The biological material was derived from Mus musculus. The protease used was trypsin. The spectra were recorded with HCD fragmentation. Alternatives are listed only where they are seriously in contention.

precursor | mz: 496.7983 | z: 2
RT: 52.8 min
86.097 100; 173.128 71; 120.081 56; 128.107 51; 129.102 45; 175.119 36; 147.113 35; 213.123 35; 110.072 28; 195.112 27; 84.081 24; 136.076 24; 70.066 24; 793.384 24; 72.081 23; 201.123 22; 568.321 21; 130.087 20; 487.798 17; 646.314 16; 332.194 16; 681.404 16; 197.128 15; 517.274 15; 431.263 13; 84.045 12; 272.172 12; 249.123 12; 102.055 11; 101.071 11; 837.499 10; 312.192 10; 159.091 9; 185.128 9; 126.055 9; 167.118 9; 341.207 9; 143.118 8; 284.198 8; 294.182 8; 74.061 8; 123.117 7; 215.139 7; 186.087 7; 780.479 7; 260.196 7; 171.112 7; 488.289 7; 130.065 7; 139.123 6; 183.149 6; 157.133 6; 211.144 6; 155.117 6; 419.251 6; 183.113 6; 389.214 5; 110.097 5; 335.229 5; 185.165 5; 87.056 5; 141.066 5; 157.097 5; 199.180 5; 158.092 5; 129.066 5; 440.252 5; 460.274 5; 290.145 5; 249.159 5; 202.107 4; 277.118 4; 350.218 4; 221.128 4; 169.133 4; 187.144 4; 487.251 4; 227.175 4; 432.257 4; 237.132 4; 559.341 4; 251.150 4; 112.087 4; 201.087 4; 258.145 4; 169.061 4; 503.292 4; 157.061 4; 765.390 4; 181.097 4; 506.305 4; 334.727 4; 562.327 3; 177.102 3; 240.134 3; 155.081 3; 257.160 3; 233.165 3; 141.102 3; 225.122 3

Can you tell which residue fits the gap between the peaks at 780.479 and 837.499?
The gap comes to 57.020. The residue that fits is glycine (G), residue mass 57.021.

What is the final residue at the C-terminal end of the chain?
K = lysine.

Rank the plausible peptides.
{"(+42.01)-LGVLHVGQK": "85%"}

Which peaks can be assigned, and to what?
72.081 -> V immonium, 84.045 -> Q-NH3 immonium, 84.081 -> K-NH3 immonium, 86.097 -> L/I immonium, 101.071 -> Q immonium, 110.072 -> H immonium, 128.107 -> a1, 129.102 -> y1-H2O, 130.087 -> y1-NH3, 147.113 -> y1, 185.128 -> a2, 195.112 -> b2-H2O, 213.123 -> b2, 257.160 -> y2-H2O, 258.145 -> y2-NH3, 284.198 -> a3, 294.182 -> b3-H2O, 312.192 -> b3, 332.194 -> y3, 341.207 -> y6++, 350.218 -> VLH internal, 419.251 -> y8++, 431.263 -> y4, 487.798 -> p-H2O++, 488.289 -> p-NH3++, 568.321 -> y5, 681.404 -> y6, 780.479 -> y7, 837.499 -> y8

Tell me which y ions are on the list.
y1, y3, y4, y5, y6, y7 and y8.